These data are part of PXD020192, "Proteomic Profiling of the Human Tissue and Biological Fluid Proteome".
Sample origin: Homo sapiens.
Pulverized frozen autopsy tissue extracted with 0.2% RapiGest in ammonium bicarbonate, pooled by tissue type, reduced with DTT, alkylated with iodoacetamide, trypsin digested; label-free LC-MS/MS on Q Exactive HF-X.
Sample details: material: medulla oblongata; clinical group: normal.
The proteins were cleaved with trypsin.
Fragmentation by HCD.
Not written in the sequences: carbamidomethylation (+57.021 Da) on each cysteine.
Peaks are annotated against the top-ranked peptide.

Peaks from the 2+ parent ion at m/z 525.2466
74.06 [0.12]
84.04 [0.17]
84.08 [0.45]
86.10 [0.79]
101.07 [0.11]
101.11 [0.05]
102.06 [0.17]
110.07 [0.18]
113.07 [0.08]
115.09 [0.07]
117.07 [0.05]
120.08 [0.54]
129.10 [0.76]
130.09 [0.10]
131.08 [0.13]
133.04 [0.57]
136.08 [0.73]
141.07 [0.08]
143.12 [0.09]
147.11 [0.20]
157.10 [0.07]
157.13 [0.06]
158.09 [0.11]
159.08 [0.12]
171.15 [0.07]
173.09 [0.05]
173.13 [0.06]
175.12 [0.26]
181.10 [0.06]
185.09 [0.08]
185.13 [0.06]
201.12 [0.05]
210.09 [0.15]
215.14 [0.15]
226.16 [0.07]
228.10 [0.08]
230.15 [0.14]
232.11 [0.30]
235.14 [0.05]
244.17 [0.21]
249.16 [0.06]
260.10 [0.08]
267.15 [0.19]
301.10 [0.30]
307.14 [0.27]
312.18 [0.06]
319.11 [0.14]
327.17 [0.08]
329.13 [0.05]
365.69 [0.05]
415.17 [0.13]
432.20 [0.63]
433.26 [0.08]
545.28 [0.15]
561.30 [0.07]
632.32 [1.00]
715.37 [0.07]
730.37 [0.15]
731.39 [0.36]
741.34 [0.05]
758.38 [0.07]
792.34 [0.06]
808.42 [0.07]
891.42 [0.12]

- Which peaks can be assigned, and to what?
  y1 (175.12), y3 (432.20), y4 (545.28), y5 (632.32), y6 (731.39), y7 (891.42), b2 (159.08), b3 (319.11), y1-NH3 (158.09), y3-NH3 (415.17), b2-H2O (141.07), b3-H2O (301.10), a2 (131.08), immonium T (74.06), immonium L/I (86.10), immonium C(cam) (133.04)

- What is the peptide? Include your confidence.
  1. GTCVSIPCR 99%